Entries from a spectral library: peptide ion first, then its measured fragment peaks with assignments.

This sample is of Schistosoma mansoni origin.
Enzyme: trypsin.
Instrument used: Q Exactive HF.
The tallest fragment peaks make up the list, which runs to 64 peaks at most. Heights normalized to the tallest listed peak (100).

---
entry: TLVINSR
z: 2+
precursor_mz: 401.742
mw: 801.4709
msms:
  56.050: 2
  72.081: 10  # imm(V)
  74.061: 6  # a1
  84.045: 3
  84.081: 2
  86.097: 35  # imm(L/I)
  101.071: 9
  112.087: 1  # imm(R-NH3)
  129.102: 1
  139.123: 5
  142.123: 2
  158.092: 2  # y1-NH3
  169.134: 2
  175.119: 10  # y1
  180.102: 2
  185.165: 9  # internal LV-CO
  187.144: 100  # a2
  197.128: 1  # b2-H2O
  198.603: 2
  202.082: 1  # internal NS
  213.159: 3  # internal LV
  215.138: 30  # b2
  245.124: 2  # y2-NH3
  262.152: 3  # y2
  272.172: 2
  285.228: 6
  314.208: 3  # b3
  342.141: 3
  359.167: 6  # y3-NH3
  376.193: 16  # y3
  440.237: 1
  471.268: 1  # y4-H2O
  472.252: 1  # y4-NH3
  489.277: 53  # y4
  555.920: 1
  568.321: 1
  571.276: 1
  571.320: 1  # y5-NH3
  588.345: 99  # y5
  701.431: 2  # y6
  765.878: 1
Assignment confidence: confident

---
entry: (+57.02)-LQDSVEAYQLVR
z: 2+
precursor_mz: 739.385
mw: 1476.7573
msms:
  102.055: 4  # imm(E)
  112.617: 2
  120.081: 3
  129.102: 4
  136.075: 4  # imm(Y)
  141.066: 5
  143.118: 53  # a1
  158.092: 15  # y1-NH3
  159.076: 2
  169.061: 7
  175.119: 8  # y1
  181.139: 5
  186.087: 20
  188.139: 13
  198.087: 2
  200.139: 6
  217.133: 3
  226.082: 3
  228.134: 4
  244.092: 2
  245.128: 2
  254.149: 3
  256.093: 5
  297.120: 2
  298.104: 4
  299.172: 7  # b2
  303.387: 2
  315.129: 14
  325.115: 2
  343.123: 2
  360.154: 2
  364.151: 3  # internal EAY
  387.271: 2  # y3
  395.121: 2
  412.146: 2
  414.197: 2  # b3
  429.173: 5
  483.222: 6  # b4-H2O
  515.331: 2  # y4
  551.210: 2
  587.292: 3
  593.757: 2
  604.317: 15
  678.393: 7  # y5
  690.351: 2
  691.348: 69
  749.427: 18  # y6
  806.376: 19
  878.473: 25  # y7
  953.447: 18
  962.836: 2
  977.542: 9  # y8
  1032.485: 5
  1050.496: 100
  1061.523: 2
  1064.571: 25  # y9
  1078.594: 3
  1161.572: 2
  1164.542: 38
  1179.597: 55  # y10
  1290.636: 10  # y11-NH3
  1293.587: 12
  1307.660: 9  # y11
  1317.725: 3
Assignment confidence: fairly confident